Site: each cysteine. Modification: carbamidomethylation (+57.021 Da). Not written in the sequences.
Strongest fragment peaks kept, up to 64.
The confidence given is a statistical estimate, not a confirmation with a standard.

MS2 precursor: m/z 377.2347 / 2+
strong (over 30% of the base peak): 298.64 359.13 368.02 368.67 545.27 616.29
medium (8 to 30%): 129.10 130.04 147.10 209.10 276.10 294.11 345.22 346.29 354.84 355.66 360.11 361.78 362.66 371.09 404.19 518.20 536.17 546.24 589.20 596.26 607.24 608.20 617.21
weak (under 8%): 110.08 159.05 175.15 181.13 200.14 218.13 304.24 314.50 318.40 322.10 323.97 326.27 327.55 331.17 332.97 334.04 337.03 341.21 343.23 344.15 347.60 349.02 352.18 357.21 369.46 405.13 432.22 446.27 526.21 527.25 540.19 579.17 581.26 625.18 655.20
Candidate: HALTLAK (prob. 0.99)
PTMs: none | Chemical formula: C34H60N10O9 | Calculated mass: 752.4545 Da | Error: +0.5 ppm | Explained intensity: 37% | Bonds covered: 6 of 6 | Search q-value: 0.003 | Protein match: tRNA-specific adenosine deaminase (tadA, P68398) | Organism: Escherichia coli | Neutral mass: 752.455 Da
Annotated peaks:
y1 +K	147.10
y2 +A	218.13
y3 +L	331.17
y4 +T	432.22
y5 +L	545.27
y6 +A	616.29
b2 +HA	209.10
b3 +L	322.10
b5 +TL	536.17
b6 +A	607.24
y1-H2O	129.10
y2-H2O	200.14
y5-H2O	527.25
b5-H2O	518.20
b6-H2O	589.20
a3	294.11
parent-H2O^2	368.02
y5 isotope	546.24
b6 isotope	608.20
y6 isotope	617.21

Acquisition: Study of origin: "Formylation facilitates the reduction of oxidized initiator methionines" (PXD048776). Taxonomy: Escherichia coli. Recorded for this sample: method: C18 nanoLC, Orbitrap Fusion Lumos, positive mode, DDA CID. The proteins underwent trypsin digestion. Fragmentation used: CID. Fragment tolerance: 0.5 m/z.